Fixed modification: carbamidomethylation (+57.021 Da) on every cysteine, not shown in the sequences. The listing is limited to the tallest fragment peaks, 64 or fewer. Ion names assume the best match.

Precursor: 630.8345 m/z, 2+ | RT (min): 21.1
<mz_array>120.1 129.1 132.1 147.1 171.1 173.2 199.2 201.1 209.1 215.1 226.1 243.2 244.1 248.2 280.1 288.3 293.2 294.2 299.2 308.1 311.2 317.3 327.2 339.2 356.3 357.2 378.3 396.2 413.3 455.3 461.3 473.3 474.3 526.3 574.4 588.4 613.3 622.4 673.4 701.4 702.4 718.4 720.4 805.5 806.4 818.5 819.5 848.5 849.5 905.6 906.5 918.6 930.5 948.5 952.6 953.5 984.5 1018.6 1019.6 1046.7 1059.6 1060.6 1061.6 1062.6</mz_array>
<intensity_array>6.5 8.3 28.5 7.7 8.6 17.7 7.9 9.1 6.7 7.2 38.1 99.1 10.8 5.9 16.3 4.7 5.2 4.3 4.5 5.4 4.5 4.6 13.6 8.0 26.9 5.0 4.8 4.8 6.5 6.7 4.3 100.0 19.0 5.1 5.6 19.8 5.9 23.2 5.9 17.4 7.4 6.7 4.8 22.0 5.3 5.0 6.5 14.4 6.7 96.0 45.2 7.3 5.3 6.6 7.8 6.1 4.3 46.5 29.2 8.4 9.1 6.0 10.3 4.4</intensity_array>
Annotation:
y1 +K: 147.1
y2 +T: 248.2
y4 +PQ: 473.3
y5 +D: 588.4
y6 +I: 701.4
y7 +F: 848.5
y8 +G: 905.6
y9 +I: 1018.6
b2 +NQ: 243.2
b3 +I: 356.3
b4 +G: 413.3
b6 +FI: 673.4
y1-H2O: 129.1
y4-H2O: 455.3
b2-NH3: 226.1
b3-NH3: 339.2
b4-NH3: 396.2
a2: 215.1
F immonium: 120.1
b3 13C: 357.2
y4 13C: 474.3
y6 13C: 702.4
y7 13C: 849.5
y8 13C: 906.5
y9 13C: 1019.6
Best hit: NQIGFIDPQTK
P(correct): 0.99
Modifications: none
Formula: C56H89N15O18
Calculated monoisotopic mass: 1259.6510 Da
Mass error: +2.7 ppm
Backbone bonds with an ion: 8 of 10
Protein: Copper resistance D domain protein (Nmar_1652, A9A1N3)
Location: 645-655
Organism: Nitrosopumilus maritimus
Order not fixed by the main ion series: N1-Q2, P8-Q9

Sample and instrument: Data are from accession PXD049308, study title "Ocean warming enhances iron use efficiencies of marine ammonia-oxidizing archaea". This sample is of Nitrosopumilus maritimus SCM1 origin. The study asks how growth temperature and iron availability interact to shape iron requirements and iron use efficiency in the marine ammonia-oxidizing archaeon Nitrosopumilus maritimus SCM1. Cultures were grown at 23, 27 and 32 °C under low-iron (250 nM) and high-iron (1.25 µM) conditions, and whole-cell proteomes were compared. Proteolysis was carried out with trypsin. The instrument in this experiment was Orbitrap Fusion. Fragment masses are of low resolution, good to about 0.5 m/z.